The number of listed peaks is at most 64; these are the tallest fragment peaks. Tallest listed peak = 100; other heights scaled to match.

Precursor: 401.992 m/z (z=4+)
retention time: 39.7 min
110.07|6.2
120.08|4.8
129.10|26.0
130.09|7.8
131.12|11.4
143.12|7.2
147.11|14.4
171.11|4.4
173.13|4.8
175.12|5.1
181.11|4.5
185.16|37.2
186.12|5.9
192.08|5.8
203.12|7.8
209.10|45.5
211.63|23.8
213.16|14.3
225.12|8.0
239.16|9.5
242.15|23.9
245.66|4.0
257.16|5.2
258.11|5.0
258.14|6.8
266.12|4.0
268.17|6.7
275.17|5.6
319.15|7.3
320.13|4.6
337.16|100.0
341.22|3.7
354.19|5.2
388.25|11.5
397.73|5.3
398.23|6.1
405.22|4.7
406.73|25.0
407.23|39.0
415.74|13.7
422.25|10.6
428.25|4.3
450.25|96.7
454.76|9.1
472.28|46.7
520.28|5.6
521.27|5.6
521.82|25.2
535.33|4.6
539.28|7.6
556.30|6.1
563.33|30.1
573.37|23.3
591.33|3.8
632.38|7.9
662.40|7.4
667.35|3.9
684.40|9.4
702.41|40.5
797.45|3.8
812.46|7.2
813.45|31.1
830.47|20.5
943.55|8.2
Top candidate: AHQILVLQEGKLQK, probability 0.99
Molecular formula: C72H125N21O20
Bonds covered: 11 of 13
Protein's organism: Homo sapiens
Measured neutral mass: 1603.939 Da
Peak assignments: y1 (147.11); y2 (275.17); y3 (388.25); y5 (573.37); y6 (702.41); y7 (830.47); y7++ (415.74); y8 (943.55); y8++ (472.28); y9++ (521.82); b2 (209.10); b3 (337.16); b4 (450.25); b5 (563.33); b6 (662.40); y1-H2O (129.10); y1-NH3 (130.09); y2-H2O (257.16); y2-NH3 (258.14); y6-H2O (684.40); y7-H2O (812.46); y7-NH3 (813.45); y7-H2O++ (406.73); b3-H2O (319.15); b3-NH3 (320.13); a2 (181.11); a4 (422.25); a5 (535.33); int. LV-CO (185.16); int. GK (186.12); int. LV (213.16); int. QI (242.15); int. QE (258.11); int. HQ (266.12); int. VLQ (341.22); int. EGKL (428.25); imm. H (110.07)

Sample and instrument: Sample source (organism): Homo sapiens. Peptides were generated by digestion with trypsin. Frag. method: HCD.